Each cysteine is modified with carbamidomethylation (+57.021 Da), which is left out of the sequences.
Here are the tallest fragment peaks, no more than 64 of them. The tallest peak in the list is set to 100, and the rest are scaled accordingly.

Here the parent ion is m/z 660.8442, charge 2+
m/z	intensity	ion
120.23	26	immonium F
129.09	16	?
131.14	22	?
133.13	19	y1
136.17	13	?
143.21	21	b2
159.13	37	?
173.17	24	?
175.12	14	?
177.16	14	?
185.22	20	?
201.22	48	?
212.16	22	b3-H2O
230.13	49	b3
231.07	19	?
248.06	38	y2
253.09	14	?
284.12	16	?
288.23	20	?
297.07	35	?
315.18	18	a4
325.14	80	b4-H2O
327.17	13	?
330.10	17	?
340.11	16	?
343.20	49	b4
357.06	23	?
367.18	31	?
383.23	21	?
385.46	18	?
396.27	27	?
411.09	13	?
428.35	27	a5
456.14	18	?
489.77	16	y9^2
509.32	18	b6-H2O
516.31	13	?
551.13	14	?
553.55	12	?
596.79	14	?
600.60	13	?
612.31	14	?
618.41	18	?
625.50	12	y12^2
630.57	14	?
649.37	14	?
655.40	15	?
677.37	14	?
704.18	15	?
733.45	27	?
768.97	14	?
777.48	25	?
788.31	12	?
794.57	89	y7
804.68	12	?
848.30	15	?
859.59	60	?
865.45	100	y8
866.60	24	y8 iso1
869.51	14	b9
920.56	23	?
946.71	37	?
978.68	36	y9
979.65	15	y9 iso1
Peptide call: AASLLADKVGFDN
Confidence: 0.99
Not ruled out: n/a
Elemental formula: C58H93N15O20
Calculated mass: 1319.6721 Da
Backbone bonds with an ion: 9 of 12
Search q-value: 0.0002

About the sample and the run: Source species: Methylorubrum extorquens PA1. Recorded for this sample: strain: PA1; material: bacterial cells; setting: in planta (Arabidopsis thaliana phyllosphere). The proteins underwent trypsin digestion. Spectra were recorded on Orbitrap Fusion using HCD fragmentation. MS2 resolution: low (0.5 m/z tolerance).